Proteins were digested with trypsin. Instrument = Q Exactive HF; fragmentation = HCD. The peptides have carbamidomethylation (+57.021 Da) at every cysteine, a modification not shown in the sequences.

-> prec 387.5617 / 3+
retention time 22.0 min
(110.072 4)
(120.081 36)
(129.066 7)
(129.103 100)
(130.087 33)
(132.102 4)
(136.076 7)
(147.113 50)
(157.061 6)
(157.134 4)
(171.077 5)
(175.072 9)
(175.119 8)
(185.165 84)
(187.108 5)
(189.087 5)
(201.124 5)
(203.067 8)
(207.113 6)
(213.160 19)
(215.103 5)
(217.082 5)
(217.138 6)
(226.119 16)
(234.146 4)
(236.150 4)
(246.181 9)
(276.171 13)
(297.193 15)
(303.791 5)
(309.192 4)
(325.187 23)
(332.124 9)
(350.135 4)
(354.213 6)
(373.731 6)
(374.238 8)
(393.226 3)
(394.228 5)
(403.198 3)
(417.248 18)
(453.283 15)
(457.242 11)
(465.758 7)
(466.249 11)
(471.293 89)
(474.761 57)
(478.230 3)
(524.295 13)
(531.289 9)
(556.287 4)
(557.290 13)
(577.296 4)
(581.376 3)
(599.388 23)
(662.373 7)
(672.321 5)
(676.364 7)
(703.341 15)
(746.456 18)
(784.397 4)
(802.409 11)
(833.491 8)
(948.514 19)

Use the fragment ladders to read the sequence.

Taking the precursor at m/z 387.5617 with its charge of 3+, we get a neutral mass of 1159.663 Da.

y series, reading in from the C-terminus, initial value water plus a proton (19.018):
y1 147.113: +128.095 = K
y2 246.181: +99.068 = V
y 374.238: +128.057 = a gap that fits Q, or A + G (order open)
y 471.293: +97.055 = P
y 599.388: +128.095 = K
y 746.456: +147.068 = F
y 833.491: +87.035 = S
y 948.514: +115.023 = maybe D
MH+ minus the last y ion: 212.16 = a gap that fits L/I + V (order open)

These steps get as far as (212.16 Da)(115.023 Da)SFKP(128.057 Da)VK, leaving the gaps open.

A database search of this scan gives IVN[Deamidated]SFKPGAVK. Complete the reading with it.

212.16 = IV (calculated 212.152)
115.023 = N[Deamidated] (calculated 115.027)
128.057 = GA (calculated 128.059)
Total: 1159.660 Da calculated, 1159.663 Da from the precursor.

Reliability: 99%
Peak labels:
120.081	imm F
129.066	internal-GA
129.103	y1-H2O
130.087	y1-NH3
147.113	y1
175.072	internal-N[Deamidated]S-CO
185.165	a2
187.108	internal-VN[Deamidated]-CO
203.067	internal-N[Deamidated]S
213.160	b2
215.103	internal-VN[Deamidated]
226.119	internal-PGA
236.150	y5²⁺
246.181	y2
276.171	internal-FK
325.187	internal-PGAV
332.124	internal-N[Deamidated]SF-H2O
350.135	internal-N[Deamidated]SF
354.213	internal-KPGA
373.731	y7²⁺
374.238	y4
417.248	y8²⁺
465.758	y9-H2O²⁺
466.249	y9-NH3²⁺
471.293	y5
474.761	y9²⁺
478.230	internal-N[Deamidated]SFK
524.295	y10²⁺
599.388	y6
746.456	y7
833.491	y8
948.514	y9